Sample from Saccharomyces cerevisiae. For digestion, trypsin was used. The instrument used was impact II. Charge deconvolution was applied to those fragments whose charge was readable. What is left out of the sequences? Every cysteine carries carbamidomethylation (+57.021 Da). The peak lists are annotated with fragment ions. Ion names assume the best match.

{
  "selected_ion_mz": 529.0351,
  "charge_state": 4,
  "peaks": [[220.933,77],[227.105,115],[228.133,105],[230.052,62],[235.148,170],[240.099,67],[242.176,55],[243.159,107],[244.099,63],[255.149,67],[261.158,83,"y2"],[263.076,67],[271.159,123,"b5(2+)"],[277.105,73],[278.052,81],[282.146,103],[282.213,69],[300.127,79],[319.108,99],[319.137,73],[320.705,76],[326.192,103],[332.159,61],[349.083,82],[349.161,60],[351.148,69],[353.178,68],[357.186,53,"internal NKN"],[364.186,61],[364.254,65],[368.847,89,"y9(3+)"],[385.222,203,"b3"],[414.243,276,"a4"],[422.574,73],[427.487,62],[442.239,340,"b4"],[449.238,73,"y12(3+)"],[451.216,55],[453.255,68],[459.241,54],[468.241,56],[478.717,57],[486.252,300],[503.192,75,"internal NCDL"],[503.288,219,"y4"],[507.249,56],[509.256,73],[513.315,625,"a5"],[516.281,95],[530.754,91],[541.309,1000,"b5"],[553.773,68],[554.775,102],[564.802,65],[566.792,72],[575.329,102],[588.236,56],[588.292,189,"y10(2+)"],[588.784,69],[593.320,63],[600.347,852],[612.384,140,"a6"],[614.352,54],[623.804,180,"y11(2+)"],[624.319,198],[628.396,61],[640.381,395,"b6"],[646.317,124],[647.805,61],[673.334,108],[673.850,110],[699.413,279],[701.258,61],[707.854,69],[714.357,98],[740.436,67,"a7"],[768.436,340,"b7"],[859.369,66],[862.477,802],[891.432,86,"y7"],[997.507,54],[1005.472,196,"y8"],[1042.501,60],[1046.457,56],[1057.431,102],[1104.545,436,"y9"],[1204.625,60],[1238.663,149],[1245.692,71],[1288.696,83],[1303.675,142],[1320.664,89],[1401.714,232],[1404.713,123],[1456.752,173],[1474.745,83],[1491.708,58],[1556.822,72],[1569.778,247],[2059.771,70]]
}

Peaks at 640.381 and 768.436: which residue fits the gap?
Gap 128.055: glutamine (Q), residue mass 128.059.

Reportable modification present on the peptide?
No, nothing to report.

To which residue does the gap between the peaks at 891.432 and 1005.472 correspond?
The residue mass of asparagine (N) is 114.043, which matches the gap of 114.040.

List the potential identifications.
1. RLDGVVQVAAVNCDLNKNK: 0.99

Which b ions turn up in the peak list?
b3, b4, b5, b6 and b7.

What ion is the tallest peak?
The identity of the m/z 541.309 peak is b5: the first 5 residues (RLDGV), charge 1+.

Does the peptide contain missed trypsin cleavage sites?
Total missed: 2 (after R1 and K17).

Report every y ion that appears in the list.
y2, y4, y7, y8, y9, y10, y11 and y12.